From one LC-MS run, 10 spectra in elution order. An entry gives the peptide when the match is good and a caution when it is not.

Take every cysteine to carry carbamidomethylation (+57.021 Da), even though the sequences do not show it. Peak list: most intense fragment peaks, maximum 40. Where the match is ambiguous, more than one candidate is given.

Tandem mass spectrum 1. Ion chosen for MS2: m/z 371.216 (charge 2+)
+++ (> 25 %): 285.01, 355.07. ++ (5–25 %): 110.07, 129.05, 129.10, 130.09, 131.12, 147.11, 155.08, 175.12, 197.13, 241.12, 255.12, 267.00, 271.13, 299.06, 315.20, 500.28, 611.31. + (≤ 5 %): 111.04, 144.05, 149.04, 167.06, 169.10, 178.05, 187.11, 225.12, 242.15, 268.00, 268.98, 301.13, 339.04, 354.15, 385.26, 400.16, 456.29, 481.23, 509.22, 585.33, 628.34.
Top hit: LQANPAK (prob. 0.90)
Formula: C32H56N10O10
Peak annotations:
129.10: y1-H2O
130.09: y1-NH3
147.11: y1
225.12: b2-NH3
242.15: b2
315.20: y3
500.28: y5
611.31: y6-NH3
628.34: y6

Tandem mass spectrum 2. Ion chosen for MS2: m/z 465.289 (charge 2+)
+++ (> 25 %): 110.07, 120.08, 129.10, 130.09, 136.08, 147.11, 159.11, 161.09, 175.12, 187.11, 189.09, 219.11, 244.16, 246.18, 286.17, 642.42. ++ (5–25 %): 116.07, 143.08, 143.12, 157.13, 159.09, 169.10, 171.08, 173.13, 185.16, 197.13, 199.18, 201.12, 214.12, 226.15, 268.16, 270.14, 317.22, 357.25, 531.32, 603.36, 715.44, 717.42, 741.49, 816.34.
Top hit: TSVSVVLPK (prob. 0.99)
Formula: C42H76N10O13
Peak annotations:
129.10: y1-H2O
130.09: y1-NH3
147.11: y1
161.09: a2
171.08: b2-H2O
189.09: b2
226.15: y2-H2O
244.16: y2
268.16: int. VSV-H2O
270.14: b3-H2O
286.17: int. VSV
357.25: y3
642.42: y6
741.49: y7

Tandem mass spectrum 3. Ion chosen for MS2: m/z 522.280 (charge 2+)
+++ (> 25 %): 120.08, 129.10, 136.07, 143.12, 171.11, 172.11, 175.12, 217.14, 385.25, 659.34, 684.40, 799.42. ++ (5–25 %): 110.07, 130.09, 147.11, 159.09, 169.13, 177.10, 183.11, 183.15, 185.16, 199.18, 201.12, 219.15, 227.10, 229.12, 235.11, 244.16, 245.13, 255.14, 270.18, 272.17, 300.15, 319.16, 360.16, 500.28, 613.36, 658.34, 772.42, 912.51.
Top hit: MLDALDIPR (prob. 0.99)
Formula: C45H78N12O14S
Peak annotations:
175.12: y1
201.12: int. LD-CO
217.14: a2
229.12: int. LD
245.13: b2
255.14: y2-NH3
272.17: y2
300.15: int. LDA
360.16: b3
385.25: y3
500.28: y4
613.36: y5
684.40: y6
799.42: y7
912.51: y8

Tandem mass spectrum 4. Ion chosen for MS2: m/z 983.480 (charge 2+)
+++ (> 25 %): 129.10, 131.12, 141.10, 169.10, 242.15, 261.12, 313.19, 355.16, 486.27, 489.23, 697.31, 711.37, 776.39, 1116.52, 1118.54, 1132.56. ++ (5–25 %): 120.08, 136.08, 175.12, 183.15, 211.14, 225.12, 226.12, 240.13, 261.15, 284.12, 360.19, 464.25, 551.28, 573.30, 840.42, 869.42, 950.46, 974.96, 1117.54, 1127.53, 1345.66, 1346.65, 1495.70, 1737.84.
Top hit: ESTFGVTKWDELPETAR (prob. 0.90)
Formula: C87H132N22O30
Peak annotations:
120.08: imm. F
175.12: y1
573.30: y5
974.96: precursor-NH3++
1116.52: y9
1345.66: y11

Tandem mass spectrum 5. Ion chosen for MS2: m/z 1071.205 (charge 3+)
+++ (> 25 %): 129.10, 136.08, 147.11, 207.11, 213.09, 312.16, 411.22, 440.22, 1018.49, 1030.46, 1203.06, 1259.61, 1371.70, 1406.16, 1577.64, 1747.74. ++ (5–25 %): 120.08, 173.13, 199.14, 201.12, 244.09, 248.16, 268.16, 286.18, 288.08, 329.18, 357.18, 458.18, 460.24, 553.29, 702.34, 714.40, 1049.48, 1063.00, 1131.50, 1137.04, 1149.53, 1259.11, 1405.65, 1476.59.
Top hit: AAPDVQLLMNDSQNDQSKQNDQIDVLLAK (prob. 0.60)
Peak annotations:
129.10: y1-H2O
147.11: y1
201.12: y2-NH3
1137.04: y20++
1259.11: y22++
1259.61: y22++ isotope

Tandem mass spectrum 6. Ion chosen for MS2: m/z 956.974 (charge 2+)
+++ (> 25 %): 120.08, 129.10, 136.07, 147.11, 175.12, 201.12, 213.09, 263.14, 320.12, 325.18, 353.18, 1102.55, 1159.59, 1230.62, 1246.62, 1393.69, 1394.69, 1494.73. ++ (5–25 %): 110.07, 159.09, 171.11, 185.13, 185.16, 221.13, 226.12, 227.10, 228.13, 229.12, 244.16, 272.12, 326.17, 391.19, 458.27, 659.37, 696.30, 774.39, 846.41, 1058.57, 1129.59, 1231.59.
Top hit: FGDVTFSGSQIDEELLR (prob. 0.90)
Formula: C84H129N21O30
Peak annotations:
120.08: imm. F
175.12: y1
272.12: int. GDV
320.12: b3
659.37: y5
774.39: y6
846.41: y15-NH3++
1102.55: y9
1159.59: y10
1246.62: y11
1393.69: y12
1494.73: y13

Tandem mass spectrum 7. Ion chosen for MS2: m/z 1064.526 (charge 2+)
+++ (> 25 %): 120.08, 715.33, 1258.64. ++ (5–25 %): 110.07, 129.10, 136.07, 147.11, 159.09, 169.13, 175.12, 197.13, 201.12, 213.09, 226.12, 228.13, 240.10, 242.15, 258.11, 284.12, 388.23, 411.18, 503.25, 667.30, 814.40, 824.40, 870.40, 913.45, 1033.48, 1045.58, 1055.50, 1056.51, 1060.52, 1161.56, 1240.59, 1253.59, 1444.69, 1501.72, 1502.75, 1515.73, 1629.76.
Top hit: QLADAQGWPTFVVPDDVGGR (prob. 0.90)
Formula: C95H142N26O30
Peak annotations:
120.08: imm. F
159.09: imm. W
169.13: int. VP-CO
175.12: y1
197.13: int. VP
213.09: int. PD
242.15: b2
258.11: int. ADA
388.23: y4
411.18: b4-NH3
503.25: y5
667.30: b7-NH3
715.33: y7
814.40: y8
870.40: b8
1060.52: y10
1258.64: y12
1501.72: y14

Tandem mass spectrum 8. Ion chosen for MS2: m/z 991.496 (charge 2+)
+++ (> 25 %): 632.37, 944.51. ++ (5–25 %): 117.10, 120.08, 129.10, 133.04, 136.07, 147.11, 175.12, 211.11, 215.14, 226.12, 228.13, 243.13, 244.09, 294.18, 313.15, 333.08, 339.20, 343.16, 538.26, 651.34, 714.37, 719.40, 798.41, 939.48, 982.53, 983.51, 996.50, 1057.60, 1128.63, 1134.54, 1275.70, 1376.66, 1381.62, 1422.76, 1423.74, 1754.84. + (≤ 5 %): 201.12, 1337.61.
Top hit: VQDGCFFALPQSPQLFK (prob. 0.99)
Formula: C92H136N22O25S
Peak annotations:
120.08: imm. F
129.10: y1-H2O
133.04: imm. C(cam)
147.11: y1
211.11: b2-NH3
226.12: int. PQ
228.13: b2
244.09: int. QD
294.18: y2
313.15: int. PQS
333.08: int. DGC
339.20: int. LPQ
343.16: b3
538.26: int. PQSPQ
632.37: y5
651.34: int. PQSPQL
719.40: y6
944.51: y8
1057.60: y9
1128.63: y10
1275.70: y11
1422.76: y12
1754.84: y15

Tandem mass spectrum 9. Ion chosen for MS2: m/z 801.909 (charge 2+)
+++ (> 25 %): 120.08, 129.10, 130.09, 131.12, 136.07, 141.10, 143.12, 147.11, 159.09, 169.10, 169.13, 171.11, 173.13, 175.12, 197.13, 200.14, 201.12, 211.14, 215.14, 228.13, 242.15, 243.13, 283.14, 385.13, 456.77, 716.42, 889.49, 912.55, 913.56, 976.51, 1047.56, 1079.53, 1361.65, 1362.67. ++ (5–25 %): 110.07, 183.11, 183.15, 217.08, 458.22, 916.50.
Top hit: LQPANPFTWASGWK (prob. 0.60)
Peak annotations:
120.08: imm. F
129.10: y1-H2O
130.09: y1-NH3
147.11: y1
159.09: imm. W
242.15: b2
283.14: int. PAN
1079.53: y9
1361.65: y12

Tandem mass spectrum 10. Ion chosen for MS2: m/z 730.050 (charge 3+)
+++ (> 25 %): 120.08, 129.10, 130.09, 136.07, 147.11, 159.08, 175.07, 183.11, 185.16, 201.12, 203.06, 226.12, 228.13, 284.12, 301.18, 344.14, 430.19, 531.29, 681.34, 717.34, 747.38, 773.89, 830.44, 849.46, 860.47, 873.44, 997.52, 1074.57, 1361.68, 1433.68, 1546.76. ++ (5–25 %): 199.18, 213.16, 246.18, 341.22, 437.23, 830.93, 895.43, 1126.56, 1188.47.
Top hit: DSVGAVILGSYEHISEGDLVK (prob. 0.90)
Formula: C96H154N24O34
Peak annotations:
129.10: y1-H2O
130.09: y1-NH3
136.07: imm. Y
147.11: y1
175.07: a2
183.11: int. IS-H2O
185.16: int. VI-CO
201.12: int. IS
203.06: b2
213.16: int. VI
228.13: int. VGA
246.18: y2
284.12: b3-H2O
430.19: b5
717.34: y13++
747.38: y7
773.89: y14++
860.47: y8
997.52: y9
1126.56: y10
1433.68: y13
1546.76: y14

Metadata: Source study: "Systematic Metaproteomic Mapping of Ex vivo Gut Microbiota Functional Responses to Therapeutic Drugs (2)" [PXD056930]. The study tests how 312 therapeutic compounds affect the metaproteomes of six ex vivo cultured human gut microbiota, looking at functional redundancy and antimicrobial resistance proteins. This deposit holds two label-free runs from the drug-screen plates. Ex vivo fecal microbiota cultured with drugs; proteins trypsin-digested; label-free nanoLC-MS/MS on C18 tip column, 1 h gradient, Orbitrap Exploris 480, DDA top-15 HCD. Sample conditions: organism: human gut metagenome; material: feces (ex vivo cultured gut microbiota). The digestion used trypsin. Data were collected with HCD fragmentation on Orbitrap Exploris 480.